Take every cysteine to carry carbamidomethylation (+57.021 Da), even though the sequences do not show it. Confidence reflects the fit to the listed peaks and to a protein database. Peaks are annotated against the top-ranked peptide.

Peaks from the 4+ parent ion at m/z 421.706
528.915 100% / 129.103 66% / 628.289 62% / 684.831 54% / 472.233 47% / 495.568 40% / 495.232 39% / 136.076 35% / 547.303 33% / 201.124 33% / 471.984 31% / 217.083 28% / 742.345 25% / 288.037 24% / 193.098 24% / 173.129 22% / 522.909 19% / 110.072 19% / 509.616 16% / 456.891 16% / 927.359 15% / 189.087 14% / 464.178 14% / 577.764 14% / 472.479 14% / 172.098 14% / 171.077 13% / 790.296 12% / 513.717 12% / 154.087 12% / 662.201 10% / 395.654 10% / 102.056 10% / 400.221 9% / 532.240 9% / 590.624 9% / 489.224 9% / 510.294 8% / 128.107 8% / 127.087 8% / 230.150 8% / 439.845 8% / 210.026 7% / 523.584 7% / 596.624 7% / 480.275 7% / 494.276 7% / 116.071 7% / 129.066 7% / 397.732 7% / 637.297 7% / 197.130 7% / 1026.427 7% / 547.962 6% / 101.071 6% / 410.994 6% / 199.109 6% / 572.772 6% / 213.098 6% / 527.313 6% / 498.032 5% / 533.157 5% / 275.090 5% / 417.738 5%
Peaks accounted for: y13^3 (528.915), y10^2 (628.289), y11^2 (684.831), y12^3 M+1 (495.568), y12^3 (495.232), b2 (201.124), int. TD (217.083), y12^2 (742.345), a2 (173.129), immonium H (110.072), y11^3 (456.891), y7 (927.359), int. TD-CO (189.087), y7^2 (464.178), y9^2 (577.764), y6 (790.296), y8^2 (513.717), y5 (662.201), y6^2 (395.654), immonium E (102.056), int. TK (230.150), int. VHKE (494.276), y8 (1026.427), y2 (213.098), y4 (533.157)
Match: VTDLTKVHKECCHG
Match probability: 0.99
Modifications: only the fixed ones
Formula: C69H114N22O23S2
Protein's organism: Bos taurus
Observed mass: 1682.795 Da

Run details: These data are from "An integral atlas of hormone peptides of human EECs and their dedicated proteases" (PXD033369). The material is from Homo sapiens. The sample: genotype: wild type. Proteolytic digestion was not part of the sample preparation. The instrument used was Orbitrap Exploris 480.